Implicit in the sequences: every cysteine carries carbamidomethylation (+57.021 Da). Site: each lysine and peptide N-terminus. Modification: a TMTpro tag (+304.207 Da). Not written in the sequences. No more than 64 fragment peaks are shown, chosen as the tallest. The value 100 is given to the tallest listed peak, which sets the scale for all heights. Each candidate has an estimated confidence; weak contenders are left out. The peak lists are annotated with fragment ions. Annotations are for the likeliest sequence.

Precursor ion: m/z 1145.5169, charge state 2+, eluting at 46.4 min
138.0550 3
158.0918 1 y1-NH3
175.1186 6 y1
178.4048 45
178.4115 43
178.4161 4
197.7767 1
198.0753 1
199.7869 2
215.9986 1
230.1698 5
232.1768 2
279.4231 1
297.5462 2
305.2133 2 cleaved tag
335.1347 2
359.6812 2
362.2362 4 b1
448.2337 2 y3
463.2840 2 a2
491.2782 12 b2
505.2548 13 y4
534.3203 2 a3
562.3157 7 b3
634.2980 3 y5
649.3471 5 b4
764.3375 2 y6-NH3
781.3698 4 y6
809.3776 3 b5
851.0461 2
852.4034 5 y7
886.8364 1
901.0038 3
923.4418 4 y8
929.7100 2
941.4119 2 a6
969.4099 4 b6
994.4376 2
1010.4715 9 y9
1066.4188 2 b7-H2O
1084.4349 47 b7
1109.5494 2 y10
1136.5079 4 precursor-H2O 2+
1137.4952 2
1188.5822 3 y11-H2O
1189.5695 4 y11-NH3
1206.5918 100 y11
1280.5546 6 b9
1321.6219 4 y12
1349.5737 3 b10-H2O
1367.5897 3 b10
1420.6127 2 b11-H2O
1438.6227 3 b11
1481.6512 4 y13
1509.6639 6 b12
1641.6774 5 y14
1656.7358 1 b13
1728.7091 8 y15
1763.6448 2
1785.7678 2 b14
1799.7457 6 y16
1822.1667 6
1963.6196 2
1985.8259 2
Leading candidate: GEASCCDPVSAAFEGCLR [99%]
Modified residues: only the fixed ones | Molecular formula: C87[13C]7H149N25[15N]2O33S3 | Matched intensity: 69% | Backbone bonds with an ion: 16 of 17 | Species: Homo sapiens | Neutral mass: 2289.019 Da | Residues the ladder does not order: C16-L17

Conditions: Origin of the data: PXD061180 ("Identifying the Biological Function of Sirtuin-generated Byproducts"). Sample species: Homo sapiens. The sample: strain: HCT116; material: cell lysate; extract: soluble fraction after 48-58 °C heat gradient; multiplexed treatments: water control, O-acetyl-ADP-ribose, ADP-ribose, nicotinamide, NAD, AMP (1 mM each). Proteins were subjected to digestion with trypsin. Instrument and fragmentation method: Orbitrap Fusion Lumos, HCD.